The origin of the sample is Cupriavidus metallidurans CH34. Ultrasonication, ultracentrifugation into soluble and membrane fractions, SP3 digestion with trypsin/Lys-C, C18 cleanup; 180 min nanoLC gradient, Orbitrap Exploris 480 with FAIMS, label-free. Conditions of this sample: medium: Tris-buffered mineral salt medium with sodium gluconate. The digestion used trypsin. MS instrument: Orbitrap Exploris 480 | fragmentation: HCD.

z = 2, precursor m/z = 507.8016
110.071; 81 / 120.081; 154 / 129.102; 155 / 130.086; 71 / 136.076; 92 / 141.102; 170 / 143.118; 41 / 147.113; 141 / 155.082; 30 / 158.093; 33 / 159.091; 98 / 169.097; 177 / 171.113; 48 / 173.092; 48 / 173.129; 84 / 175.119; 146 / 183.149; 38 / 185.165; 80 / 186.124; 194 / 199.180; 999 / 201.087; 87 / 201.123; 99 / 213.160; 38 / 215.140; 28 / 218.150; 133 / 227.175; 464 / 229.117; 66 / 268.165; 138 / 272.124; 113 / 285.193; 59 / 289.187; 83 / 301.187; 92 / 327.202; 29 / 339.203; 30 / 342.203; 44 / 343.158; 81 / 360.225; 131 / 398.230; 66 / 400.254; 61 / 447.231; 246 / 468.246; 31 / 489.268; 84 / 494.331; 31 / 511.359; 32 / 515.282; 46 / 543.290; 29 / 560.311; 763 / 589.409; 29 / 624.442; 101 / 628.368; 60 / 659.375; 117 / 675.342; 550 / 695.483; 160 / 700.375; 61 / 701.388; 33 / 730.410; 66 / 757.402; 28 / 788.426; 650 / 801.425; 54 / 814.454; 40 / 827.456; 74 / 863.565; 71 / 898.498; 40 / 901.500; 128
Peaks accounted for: 199.180 = a2; 560.311 = y5; 788.426 = y7; 675.342 = y6; 227.175 = b2; 447.231 = y4; 175.119 = y1; 201.123 = internal-ID-CO; 229.117 = internal-ID; 171.113 = internal-IG; 342.203 = internal-LID; 143.118 = internal-IG-CO; 158.093 = y1-NH3; 543.290 = y5-NH3
Top hit: LLIDIGNTR
Estimated confidence: very high
PTMs: none | Chemical formula: C44H79N13O14 | Calculated mass: 1013.5869 Da | Intensity explained: 51% | Bonds covered: 5 of 8 | Protein: Type III pantothenate kinase (coaX, Q1LSB6) | Protein positions: 4-12 | Measured neutral mass: 1013.589 Da | Order not shown by the fragments: G6-T8